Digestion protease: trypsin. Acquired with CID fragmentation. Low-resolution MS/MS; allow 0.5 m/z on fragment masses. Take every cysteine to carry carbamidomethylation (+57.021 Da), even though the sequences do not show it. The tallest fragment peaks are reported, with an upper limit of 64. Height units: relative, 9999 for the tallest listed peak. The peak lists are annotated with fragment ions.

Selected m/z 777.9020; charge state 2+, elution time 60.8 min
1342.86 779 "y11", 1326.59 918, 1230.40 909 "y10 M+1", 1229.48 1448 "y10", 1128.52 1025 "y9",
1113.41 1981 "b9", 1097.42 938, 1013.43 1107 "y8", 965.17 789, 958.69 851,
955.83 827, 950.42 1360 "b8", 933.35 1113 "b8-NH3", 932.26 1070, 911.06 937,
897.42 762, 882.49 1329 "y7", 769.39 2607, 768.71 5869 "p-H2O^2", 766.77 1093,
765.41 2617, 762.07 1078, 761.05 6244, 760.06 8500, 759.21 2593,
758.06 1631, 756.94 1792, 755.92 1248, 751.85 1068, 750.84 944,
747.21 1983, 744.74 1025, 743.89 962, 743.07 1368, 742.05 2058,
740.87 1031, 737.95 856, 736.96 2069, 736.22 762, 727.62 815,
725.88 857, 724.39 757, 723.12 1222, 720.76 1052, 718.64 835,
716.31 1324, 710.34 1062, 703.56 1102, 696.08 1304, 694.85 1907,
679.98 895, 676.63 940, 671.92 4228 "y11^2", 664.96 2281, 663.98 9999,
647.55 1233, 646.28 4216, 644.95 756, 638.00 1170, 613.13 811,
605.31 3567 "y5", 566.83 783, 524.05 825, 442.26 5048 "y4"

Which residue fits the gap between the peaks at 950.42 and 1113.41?
The match is tyrosine (Y): gap 162.99, residue mass 163.06.

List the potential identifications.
{"IVITDMNYYPVAR": "99%"}

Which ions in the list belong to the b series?
b8 and b9.

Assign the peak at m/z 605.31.
It is y5 at m/z 605.31: the last 5 residues (YPVAR), charge 1+.

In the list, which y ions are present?
y4, y5, y7, y8, y9, y10 and y11.

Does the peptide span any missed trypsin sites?
No missed sites.